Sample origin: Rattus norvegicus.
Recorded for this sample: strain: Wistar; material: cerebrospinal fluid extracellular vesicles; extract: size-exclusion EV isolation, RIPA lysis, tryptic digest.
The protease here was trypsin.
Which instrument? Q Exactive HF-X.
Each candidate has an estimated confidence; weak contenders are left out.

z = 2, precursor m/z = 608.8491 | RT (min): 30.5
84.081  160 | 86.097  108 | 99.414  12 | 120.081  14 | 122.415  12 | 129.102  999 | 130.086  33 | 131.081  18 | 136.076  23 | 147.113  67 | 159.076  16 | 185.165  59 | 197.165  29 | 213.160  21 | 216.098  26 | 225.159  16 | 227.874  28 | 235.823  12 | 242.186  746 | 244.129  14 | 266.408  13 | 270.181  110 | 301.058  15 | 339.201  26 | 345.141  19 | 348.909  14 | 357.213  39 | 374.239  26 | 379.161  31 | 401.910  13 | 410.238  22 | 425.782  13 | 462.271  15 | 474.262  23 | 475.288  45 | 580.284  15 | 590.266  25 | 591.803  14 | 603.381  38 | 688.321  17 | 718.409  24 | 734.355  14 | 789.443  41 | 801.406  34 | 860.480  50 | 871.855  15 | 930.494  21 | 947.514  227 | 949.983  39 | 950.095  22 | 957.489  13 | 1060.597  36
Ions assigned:
147.113	y1 +K
374.239	y3 +NI
475.288	y4 +T
603.381	y5 +K
718.409	y6 +D
789.443	y7 +A
860.480	y8 +A
947.514	y9 +S
474.262	y9²⁺
1060.597	y10 +L
270.181	b2 +(+57.02)-VL
357.213	b3 +S
130.086	y1-NH3
930.494	y9-NH3
339.201	b3-H2O
410.238	b4-H2O
129.102	a1
242.186	a2
131.081	internal SA-CO
159.076	internal SA
216.098	internal TN
244.129	internal DK
345.141	internal SAAD
84.081	immonium K-NH3
86.097	immonium L/I
Top candidate: (+57.02)-VLSAADKTNIK - strong, 85%; alternatively something else - very weak, 15%
Mods: carbamidomethylation on the N-terminus
Error: +1.1 ppm
Bond coverage: 9 of 10
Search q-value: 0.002
Residues whose order the peaks leave open: N9-I10